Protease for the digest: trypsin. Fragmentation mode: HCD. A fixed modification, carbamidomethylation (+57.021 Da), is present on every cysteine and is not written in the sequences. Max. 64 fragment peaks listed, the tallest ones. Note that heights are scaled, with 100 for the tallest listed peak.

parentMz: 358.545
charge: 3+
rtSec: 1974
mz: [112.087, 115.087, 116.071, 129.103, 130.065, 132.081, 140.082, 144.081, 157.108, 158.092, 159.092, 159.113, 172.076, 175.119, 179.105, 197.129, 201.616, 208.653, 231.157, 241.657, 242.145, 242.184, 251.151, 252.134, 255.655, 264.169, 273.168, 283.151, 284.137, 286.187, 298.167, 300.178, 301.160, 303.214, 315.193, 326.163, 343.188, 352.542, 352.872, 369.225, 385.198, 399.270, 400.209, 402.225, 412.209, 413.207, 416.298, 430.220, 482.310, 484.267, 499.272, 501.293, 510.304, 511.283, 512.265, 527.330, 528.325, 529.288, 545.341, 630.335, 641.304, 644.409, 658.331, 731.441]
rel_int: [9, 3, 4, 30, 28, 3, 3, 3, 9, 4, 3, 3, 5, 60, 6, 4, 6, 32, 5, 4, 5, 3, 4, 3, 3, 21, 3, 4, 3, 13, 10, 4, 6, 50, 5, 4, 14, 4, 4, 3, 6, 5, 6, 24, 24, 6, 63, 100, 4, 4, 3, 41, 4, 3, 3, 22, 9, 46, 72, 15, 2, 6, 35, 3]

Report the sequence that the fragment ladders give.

For precursor m/z 358.545 and charge 3+: neutral mass 1072.613 Da.

y-ion ladder, read starting at the C-terminus, from H2O plus a proton (19.018):
y1 175.119: +156.101 = R
y2 303.214: +128.095 = K
y3 416.298: +113.084 = L/I
y4 545.341: +129.043 = E
y5 644.409: +99.068 = V
y6 731.441: +87.032 = S
MH+ exceeds the last y ion by 342.18, corresponding to perhaps R + W (order unknown)

b ions in order from the N-terminus, measured from a proton (1.007):
b2 343.188: +342.181 = perhaps R + W (order unknown)
b3 430.220: +87.032 = S
b4 529.288: +99.068 = V
b5 658.331: +129.043 = E
Delta (MH+ - H2O - last b): 397.28 = a gap, left open

Together the steps give [gap 342.181]SVELKR, with each open stretch written as its mass. Read L as L or I.

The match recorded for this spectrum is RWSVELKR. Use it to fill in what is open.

- RW: calculated 342.180, observed 342.181
Peptide mass: 1072.614 Da (calculated).

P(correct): 99%
Peak assignments: [(112.087, "immonium R-NH3"), (157.108, "y1-H2O"), (158.092, "y1-NH3"), (159.092, "immonium W"), (175.119, "y1"), (208.653, "y3^2+"), (242.184, "int. LK"), (264.169, "y4-H2O^2+"), (286.187, "y2-NH3"), (303.214, "y2"), (315.193, "a2"), (326.163, "b2-NH3"), (343.188, "b2"), (352.542, "precursor-H2O^3+"), (352.872, "precursor-NH3^3+"), (399.270, "y3-NH3"), (402.225, "a3"), (412.209, "b3-H2O"), (416.298, "y3"), (430.220, "b3"), (501.293, "a4"), (511.283, "b4-H2O"), (512.265, "b4-NH3"), (527.330, "y4-H2O"), (529.288, "b4"), (545.341, "y4"), (630.335, "a5"), (641.304, "b5-NH3"), (644.409, "y5"), (658.331, "b5"), (731.441, "y6")]